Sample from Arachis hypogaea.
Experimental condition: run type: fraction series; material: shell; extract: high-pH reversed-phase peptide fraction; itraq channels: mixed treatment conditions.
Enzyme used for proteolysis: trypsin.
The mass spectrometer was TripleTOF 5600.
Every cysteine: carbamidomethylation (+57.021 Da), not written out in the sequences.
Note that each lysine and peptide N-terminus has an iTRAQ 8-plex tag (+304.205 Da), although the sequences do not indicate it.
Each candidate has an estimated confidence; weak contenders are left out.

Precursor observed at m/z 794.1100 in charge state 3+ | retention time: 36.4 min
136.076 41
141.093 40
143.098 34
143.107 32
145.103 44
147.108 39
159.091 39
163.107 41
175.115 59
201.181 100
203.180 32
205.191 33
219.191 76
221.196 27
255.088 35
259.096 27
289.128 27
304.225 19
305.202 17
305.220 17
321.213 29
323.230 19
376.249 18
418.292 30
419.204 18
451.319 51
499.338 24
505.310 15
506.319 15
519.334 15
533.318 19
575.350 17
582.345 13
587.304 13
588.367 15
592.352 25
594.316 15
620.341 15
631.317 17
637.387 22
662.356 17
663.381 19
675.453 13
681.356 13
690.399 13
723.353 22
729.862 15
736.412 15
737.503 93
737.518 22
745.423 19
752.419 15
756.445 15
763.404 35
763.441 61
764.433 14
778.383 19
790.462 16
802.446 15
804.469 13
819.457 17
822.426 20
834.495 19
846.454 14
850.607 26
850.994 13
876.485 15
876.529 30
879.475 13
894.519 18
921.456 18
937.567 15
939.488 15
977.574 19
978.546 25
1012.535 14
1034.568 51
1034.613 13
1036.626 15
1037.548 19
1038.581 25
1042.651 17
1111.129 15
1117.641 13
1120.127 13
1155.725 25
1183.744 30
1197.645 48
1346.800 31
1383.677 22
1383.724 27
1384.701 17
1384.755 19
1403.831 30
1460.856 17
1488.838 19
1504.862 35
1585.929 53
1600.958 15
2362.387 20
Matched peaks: y1 at 175.115; y10 at 1034.568; y11 at 1197.645; immonium Y at 136.076; b8 at 1504.862; y7 at 763.404; b6 at 1346.800; b7 at 1403.831; b5 at 1183.744; y2-NH3 at 289.128; b2 at 850.607; b3++ at 499.338; b1 at 737.518; y13 at 1383.677; y15++ at 822.426; b11-H2O++ at 894.519; y6 at 662.356; b4-NH3++ at 519.334; y8 at 876.485; b10-H2O++ at 850.994
Sequence: KIFGEYGTITSAVVMR - 99%
Elemental formula: C94[13C]14H178N26[15N]2O29S
Theoretical neutral mass: 2379.3446 Da
Precursor error: -15.3 ppm
Explained intensity: 23%
Order not shown by the fragments: G4-E5, S11-M15